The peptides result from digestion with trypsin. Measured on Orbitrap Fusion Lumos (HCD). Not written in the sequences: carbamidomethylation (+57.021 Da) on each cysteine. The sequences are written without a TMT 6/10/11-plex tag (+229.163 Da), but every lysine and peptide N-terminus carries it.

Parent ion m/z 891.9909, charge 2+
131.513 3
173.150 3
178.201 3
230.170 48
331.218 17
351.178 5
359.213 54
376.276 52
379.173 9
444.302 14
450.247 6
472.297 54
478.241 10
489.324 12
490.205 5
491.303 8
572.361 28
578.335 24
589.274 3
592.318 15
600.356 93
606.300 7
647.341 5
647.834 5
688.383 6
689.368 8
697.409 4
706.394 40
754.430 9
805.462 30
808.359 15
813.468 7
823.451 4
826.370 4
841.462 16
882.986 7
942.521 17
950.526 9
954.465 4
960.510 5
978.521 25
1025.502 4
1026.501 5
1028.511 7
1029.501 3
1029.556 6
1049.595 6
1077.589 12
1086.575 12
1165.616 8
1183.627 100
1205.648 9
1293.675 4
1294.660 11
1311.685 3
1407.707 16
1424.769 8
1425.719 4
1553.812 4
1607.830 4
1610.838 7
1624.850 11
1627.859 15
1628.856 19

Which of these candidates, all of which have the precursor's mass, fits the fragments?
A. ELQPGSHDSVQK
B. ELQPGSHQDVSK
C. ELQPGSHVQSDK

It's C: ELQPGSHVQSDK.

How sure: very strong, 99%
Annotated peaks:
- y1 +K, 376.276
- y2 +D, 491.303
- y3 +S, 578.335
- y4 +Q, 706.394
- y5 +V, 805.462
- y6 +H, 942.521
- y7 +S, 1029.556
- y8 +G, 1086.575
- y9 +P, 1183.627
- y9++, 592.318
- y10 +Q, 1311.685
- y11 +L, 1424.769
- b1 +E, 359.213
- b2 +L, 472.297
- b3 +Q, 600.356
- b4 +P, 697.409
- b5 +G, 754.430
- b6 +S, 841.462
- b7 +H, 978.521
- b8 +V, 1077.589
- b9 +Q, 1205.648
- b11 +SD, 1407.707
- y4-H2O, 688.383
- y4-NH3, 689.368
- y9-H2O, 1165.616
- y10-H2O, 1293.675
- y10-NH3, 1294.660
- y10-H2O++, 647.341
- y10-NH3++, 647.834
- b6-H2O, 823.451
- b7-H2O, 960.510
- a1, 331.218
- a2, 444.302
- a3, 572.361
- a6, 813.468
- a7, 950.526
- a8, 1049.595
- precursor-H2O++, 882.986
- internal PGSH, 379.173
- internal PGSHV, 478.241
- internal PGSHVQ, 606.300
- whole tag, 230.170